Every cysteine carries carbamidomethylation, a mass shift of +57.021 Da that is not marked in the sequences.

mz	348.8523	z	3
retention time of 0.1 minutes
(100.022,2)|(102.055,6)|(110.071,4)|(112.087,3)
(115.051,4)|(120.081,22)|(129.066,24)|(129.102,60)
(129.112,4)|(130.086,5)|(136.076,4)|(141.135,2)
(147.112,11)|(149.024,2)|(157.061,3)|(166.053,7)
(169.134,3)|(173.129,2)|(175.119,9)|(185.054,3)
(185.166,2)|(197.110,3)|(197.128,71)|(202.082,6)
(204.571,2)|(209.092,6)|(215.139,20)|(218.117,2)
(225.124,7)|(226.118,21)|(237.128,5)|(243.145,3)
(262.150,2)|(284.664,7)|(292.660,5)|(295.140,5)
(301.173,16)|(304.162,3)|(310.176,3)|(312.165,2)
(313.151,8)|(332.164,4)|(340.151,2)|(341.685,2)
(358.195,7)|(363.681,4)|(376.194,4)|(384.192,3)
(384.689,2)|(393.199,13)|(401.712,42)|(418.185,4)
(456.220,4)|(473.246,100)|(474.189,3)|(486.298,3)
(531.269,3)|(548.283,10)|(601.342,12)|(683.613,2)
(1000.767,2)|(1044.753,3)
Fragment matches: y4 at 473.25 | y7++ at 401.71 | a2 at 215.14 | y5++ at 301.17 | y7-NH3++ at 393.20 | y5 at 601.34 | y1 at 175.12 | b2-H2O at 225.12 | y6++ at 358.20 | internal SN at 202.08 | a1 at 102.06 | y4++ at 237.13 | y5-NH3++ at 292.66 | y3 at 376.19 | y4-NH3 at 456.22 | Imm-R-NH3 at 112.09 | internal NK at 243.15 | y2 at 262.15
ID: EISNKPNSR, 0.99
Modifications: none
Chemical formula: C42H73N15O16
Calculated monoisotopic mass: 1043.5360 Da
Mass error: -0.9 ppm
Explained intensity: 44%
Cleavages seen: 7 of 8
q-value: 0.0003
Taxon: Marchantia polymorpha

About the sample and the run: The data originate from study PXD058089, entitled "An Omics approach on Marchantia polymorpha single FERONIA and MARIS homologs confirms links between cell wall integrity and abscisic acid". The sample was prepared from Marchantia polymorpha. Conditions of this sample: run type: fraction series; material: thallus with rhizoids; pooled conditions: Tak-1, Tak-2, Mpfer-1, Mpmri-1; extract: strong cation exchange fractionation; fraction: SCX fraction 7. The protease used was trypsin. Instrument and fragmentation method: Q Exactive Plus, HCD.